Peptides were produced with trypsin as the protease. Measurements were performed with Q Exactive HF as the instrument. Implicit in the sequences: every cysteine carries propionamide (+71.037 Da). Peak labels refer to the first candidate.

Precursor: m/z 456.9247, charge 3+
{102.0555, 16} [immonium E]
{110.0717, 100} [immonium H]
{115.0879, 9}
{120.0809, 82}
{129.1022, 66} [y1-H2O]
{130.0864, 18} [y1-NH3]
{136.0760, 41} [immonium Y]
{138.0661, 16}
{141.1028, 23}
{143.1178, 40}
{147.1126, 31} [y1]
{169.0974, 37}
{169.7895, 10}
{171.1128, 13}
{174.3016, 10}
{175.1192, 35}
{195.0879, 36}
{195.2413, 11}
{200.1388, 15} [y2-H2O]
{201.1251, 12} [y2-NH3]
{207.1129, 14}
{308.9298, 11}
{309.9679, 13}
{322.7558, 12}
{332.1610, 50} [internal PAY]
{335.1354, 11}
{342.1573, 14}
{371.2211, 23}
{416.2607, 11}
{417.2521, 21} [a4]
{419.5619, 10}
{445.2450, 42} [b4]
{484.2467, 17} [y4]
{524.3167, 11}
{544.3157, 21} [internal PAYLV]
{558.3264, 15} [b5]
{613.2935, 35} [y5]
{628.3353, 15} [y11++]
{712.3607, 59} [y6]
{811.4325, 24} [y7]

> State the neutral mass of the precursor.
Mass (neutral) 1367.752 Da, computed as (m/z − 1.00728) × 3.

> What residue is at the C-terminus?
That is lysine (K).

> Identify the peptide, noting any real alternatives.
IPAYLVVEEHAK, probability 0.90